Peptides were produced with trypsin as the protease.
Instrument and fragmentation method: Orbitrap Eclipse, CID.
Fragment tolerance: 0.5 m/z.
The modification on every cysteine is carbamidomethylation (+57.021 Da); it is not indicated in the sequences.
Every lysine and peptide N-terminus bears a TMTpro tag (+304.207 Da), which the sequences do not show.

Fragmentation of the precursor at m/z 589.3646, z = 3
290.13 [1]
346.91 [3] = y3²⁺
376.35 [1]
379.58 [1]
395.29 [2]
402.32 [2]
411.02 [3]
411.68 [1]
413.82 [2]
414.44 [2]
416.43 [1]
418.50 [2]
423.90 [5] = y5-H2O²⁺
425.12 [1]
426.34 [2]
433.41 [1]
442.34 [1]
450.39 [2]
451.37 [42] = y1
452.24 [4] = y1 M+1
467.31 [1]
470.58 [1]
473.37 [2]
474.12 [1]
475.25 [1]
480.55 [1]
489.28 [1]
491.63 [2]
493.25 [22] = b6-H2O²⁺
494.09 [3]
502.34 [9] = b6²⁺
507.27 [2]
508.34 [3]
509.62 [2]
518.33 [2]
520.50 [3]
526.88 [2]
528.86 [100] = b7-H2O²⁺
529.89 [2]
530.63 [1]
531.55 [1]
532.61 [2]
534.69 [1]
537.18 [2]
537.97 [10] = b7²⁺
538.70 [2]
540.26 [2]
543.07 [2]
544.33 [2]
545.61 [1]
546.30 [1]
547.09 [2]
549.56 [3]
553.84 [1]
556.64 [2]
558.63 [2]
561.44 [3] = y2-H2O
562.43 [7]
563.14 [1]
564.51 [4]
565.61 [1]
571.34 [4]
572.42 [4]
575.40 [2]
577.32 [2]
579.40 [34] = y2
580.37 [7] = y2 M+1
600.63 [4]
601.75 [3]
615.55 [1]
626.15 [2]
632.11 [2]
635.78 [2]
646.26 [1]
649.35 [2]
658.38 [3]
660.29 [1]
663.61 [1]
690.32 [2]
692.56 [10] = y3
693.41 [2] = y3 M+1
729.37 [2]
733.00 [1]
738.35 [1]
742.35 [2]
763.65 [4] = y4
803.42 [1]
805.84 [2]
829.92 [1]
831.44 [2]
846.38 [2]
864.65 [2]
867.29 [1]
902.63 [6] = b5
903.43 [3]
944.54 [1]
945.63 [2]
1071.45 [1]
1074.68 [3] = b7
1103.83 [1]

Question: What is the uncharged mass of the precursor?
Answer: Computed: 1765.072 Da. Method: (m/z − 1.00728) × 3.

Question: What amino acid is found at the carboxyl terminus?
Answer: Lysine, i.e. K.

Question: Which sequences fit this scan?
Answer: WAQVLTALQK
Est. probability: 99%

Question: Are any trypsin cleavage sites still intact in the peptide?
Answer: It has none.

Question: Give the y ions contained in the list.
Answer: y1, y2, y3 and y4.